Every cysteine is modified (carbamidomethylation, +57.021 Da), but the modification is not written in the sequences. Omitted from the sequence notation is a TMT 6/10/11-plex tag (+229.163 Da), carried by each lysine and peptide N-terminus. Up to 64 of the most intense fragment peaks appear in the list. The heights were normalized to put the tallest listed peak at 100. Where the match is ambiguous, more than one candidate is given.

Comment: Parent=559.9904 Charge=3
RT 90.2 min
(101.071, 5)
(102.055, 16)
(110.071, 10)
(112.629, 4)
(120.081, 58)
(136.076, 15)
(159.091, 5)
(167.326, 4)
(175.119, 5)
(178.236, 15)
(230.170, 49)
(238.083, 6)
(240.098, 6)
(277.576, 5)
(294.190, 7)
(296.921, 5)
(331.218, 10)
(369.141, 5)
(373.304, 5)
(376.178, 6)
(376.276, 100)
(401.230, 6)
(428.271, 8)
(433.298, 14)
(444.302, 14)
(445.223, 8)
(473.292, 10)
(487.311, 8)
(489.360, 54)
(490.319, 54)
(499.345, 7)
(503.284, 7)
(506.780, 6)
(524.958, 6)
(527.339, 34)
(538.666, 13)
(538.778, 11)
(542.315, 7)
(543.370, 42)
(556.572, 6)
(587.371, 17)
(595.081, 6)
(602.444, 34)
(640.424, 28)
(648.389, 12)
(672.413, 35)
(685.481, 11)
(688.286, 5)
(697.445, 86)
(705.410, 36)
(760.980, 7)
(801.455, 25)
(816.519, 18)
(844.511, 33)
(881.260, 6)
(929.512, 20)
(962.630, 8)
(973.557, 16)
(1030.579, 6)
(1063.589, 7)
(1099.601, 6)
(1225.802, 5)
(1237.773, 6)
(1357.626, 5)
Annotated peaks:
376.276: y1+
490.319: y2+
648.389: y4+
705.410: y5+
428.271: b2+
527.339: b3+
640.424: b4+
697.445: b5+
844.511: b6+
973.557: b7+
1030.579: b8+
473.292: y2-NH3+
1099.601: b9-H2O+
499.345: a3+
816.519: a6+
102.055: Imm-E
120.081: Imm-F
230.170: tag ion
Putative peptide: PTVLGFEGSANK [99%]
Modified residues: only the fixed ones
Chemical formula: C70[13C]8H126N16[15N]2O22
Mass error: -0.6 ppm
Matched intensity: 53%
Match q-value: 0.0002
Taxon: Felis catus
Observed mass: 1676.949 Da

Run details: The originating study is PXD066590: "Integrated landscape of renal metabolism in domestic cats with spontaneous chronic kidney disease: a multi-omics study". The sample is from Felis catus. Sample conditions: material: kidney medulla. Enzymatic digestion was performed using trypsin. Instrument = Orbitrap Fusion Lumos.